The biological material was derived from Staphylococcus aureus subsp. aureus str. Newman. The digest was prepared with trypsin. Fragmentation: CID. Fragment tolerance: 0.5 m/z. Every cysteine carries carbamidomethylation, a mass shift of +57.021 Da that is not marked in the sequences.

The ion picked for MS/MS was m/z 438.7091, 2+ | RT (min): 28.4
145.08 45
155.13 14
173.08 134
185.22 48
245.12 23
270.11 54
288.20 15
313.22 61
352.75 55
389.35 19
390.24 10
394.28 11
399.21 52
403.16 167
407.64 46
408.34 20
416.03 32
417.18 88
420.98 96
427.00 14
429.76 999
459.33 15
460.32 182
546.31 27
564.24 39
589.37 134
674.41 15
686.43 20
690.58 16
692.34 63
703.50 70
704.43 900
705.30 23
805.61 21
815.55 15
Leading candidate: ATDEFQR[Label:13C(6)15N(4)], 0.99
Modified residues: a heavy SILAC label on R7
Theoretical neutral mass: 875.4013 Da
Precursor error: +2.7 ppm
Explained intensity: 87%
Cleavages seen: 6 of 6
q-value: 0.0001
Protein match: Small ribosomal subunit protein bS6 (rpsF, A6QE47)
Location: 72-78
Taxon: Staphylococcus aureus
Order not fixed by the main ion series: none
Ion assignments: 145.08 -> a2 | 155.13 -> b2-H2O | 173.08 -> b2 | 185.22 -> y1 | 270.11 -> b3-H2O | 288.20 -> b3 | 313.22 -> y2 | 352.75 -> y5^2 | 399.21 -> b4-H2O | 403.16 -> y6^2 | 417.18 -> b4 | 429.76 -> prec-H2O^2 | 460.32 -> y3 | 546.31 -> b5-H2O | 564.24 -> b5 | 589.37 -> y4 | 692.34 -> b6 | 704.43 -> y5 | 705.30 -> y5 M+1